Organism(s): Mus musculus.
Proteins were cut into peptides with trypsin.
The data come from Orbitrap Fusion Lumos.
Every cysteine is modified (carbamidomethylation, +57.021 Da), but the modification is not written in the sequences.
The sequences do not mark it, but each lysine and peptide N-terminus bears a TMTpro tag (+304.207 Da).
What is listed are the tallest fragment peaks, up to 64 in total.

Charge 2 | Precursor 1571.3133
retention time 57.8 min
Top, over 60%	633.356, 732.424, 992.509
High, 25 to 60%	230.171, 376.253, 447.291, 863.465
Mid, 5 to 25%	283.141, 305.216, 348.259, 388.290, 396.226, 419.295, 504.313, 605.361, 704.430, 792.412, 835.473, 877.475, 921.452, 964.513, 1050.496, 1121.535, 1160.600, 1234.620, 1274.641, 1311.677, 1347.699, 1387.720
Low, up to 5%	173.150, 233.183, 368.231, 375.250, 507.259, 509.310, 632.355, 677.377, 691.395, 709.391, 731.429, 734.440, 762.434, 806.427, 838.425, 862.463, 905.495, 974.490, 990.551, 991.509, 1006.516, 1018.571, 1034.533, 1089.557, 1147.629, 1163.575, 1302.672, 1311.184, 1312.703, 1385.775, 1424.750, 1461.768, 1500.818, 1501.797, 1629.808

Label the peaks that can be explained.
1312.703 is y8; 376.253 is b1; 447.291 is b2; 504.313 is b3; 633.356 is b4; 732.424 is b5; 863.465 is b6; 992.509 is b7; 1089.557 is b8; 1160.600 is b9; 1274.641 is b10; 1387.720 is b11; 1500.818 is b12; 1311.184 is b19(2+); 974.490 is b7-H2O; 348.259 is a1; 419.295 is a2; 605.361 is a4; 704.430 is a5; 835.473 is a6; 964.513 is a7; 283.141 is internal PAN; 396.226 is internal PANL; 509.310 is internal PANLL; 677.377 is internal EKD; 691.395 is internal EEK; 762.434 is internal AEEK; 792.412 is internal KDED; 806.427 is internal EEKD; 305.216 is whole tag

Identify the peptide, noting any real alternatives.
AAGEVMEPANLLAEEKDEDLLFE (prob. 99%)

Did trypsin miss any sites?
The sequence shows 1: after K16.

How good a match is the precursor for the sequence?
We calculate m/z 1571.3115, so the error is +1.1 ppm.

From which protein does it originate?
V-type proton ATPase subunit D (Atp6v1d, P57746), residues 225 to 247.

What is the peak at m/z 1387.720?
m/z: 1387.720 | Ion: b11 | Description: the first 11 residues (AAGEVMEPANL), charge 1+